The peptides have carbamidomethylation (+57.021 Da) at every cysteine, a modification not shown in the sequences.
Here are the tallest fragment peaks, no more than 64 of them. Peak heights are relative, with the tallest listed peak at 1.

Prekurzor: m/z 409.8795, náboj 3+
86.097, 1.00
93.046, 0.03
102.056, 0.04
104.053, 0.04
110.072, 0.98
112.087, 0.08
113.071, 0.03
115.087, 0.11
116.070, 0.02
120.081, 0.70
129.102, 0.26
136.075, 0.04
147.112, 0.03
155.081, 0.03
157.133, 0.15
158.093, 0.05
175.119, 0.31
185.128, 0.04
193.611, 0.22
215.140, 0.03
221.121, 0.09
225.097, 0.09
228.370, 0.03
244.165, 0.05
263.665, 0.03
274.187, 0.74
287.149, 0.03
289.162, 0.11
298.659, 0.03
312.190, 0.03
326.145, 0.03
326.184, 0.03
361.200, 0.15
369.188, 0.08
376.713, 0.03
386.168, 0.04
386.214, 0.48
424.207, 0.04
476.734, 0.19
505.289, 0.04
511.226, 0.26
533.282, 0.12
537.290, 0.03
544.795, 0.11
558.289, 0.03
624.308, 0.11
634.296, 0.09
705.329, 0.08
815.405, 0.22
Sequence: SHTGQIAFPGGR (confident, 99%)
Formula: C53H82N18O16; Precursor mass error: +0.9 ppm; Matched intensity: 64%; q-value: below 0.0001; Observed mass: 1226.617 Da
What each peak is: 86.10: imm L/I | 110.07: imm H | 112.09: imm R-NH3 | 120.08: imm F | 155.08: internal PG | 157.13: internal IA-CO | 158.09: y1-NH3 | 175.12: y1 | 185.13: internal IA | 193.61: y4^2+ | 225.10: b2 | 289.16: y3 | 326.15: b3 | 369.19: y4-NH3 | 386.21: y4 | 511.23: b5 | 533.28: y5 | 624.31: b6

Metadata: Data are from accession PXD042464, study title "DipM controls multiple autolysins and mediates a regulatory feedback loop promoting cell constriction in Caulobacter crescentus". This one is from Caulobacter vibrioides. The study maps protein interaction partners of the cell-division regulator DipM and its autolysin targets in Caulobacter crescentus by crosslinking co-immunoprecipitation and mass spectrometry. These runs belong to the SdpA-FLAG bait experiment, in which the FLAG-tagged lytic transglycosylase SdpA is compared with an untagged SdpA control strain. The sample: strain: NA1000 derivative; material: cells; extract: anti-FLAG co-immunoprecipitation after formaldehyde crosslinking. Digestion of the proteins employed trypsin. MS instrument: Q Exactive Plus | fragmentation: HCD.